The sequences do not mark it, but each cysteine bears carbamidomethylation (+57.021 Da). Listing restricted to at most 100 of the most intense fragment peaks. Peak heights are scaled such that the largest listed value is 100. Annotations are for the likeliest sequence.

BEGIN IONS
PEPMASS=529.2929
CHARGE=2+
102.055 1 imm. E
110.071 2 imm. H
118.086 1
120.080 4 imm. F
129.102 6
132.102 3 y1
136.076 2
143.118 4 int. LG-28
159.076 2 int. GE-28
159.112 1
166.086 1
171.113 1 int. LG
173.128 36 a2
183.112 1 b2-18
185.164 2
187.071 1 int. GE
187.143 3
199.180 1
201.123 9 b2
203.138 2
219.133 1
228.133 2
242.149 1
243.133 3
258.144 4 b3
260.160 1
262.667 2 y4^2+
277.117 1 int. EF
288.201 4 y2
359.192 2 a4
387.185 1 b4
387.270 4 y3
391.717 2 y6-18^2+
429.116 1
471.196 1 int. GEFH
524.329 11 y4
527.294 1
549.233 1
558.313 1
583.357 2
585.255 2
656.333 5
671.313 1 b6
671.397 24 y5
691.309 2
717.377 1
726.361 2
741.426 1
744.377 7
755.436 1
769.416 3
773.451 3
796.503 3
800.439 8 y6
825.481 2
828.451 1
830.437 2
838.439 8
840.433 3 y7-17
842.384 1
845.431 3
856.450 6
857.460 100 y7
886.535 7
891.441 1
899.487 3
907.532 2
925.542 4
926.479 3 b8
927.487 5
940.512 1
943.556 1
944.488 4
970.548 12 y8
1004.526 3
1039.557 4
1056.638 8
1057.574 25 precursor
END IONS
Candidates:
1. SLGEFHVRL	0.99
Precursor error: -0.4 ppm | Intensity explained: 68% | Cleavages seen: 8 of 8 | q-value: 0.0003 | Protein match: Midasin (MDN1, Q9NU22) | Protein positions: 3879-3887

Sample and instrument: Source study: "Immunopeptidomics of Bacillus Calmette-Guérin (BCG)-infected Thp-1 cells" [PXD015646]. Conditions of this sample: organism: Homo sapiens infected with Mycobacterium bovis BCG; strain: THP-1; material: macrophage-like cells (PMA-differentiated); treatment: infection with BCG-GFP; extract: HLA class I-bound peptides (W6/32 immunoprecipitation); fraction: pooled odd HPLC fractions. A protease was not used on the sample before the peptides were measured. The instrument in this experiment was Orbitrap Fusion Lumos.